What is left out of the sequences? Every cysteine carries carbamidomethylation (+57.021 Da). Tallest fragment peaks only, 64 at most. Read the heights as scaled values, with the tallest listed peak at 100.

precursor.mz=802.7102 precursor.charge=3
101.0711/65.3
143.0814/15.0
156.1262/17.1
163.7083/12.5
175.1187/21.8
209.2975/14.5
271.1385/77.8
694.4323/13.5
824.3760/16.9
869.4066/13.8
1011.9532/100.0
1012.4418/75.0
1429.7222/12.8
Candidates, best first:
#1 AAQLPYDVQHADIDYMDERR: 0.90
Formula: C103H156N30O35S | Calculated mass: 2405.1070 Da | Error: +0.7 ppm | Share of listed intensity explained: 68% | From protein: Maltase-glucoamylase (MGAM, O43451) | Residues: 402-421 | Measured neutral mass: 2405.109 Da | Order not fixed by the main ion series: P5-D7, V8-D14, Y15-R19
What each peak is: imm(Q) at 101.0711, b2 at 143.0814, y1 at 175.1187, b3 at 271.1385, y13++ at 824.3760, y6 at 869.4066, y16++ at 1011.9532

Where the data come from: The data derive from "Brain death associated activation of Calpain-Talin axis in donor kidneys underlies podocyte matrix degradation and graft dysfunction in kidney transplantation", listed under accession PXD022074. Species of origin: Homo sapiens. Recorded for this sample: run type: fraction series; material: kidney cortex biopsy, pooled; fraction: gel slice 03. Proteins were digested with trypsin. The peptides were measured on Q Exactive HF.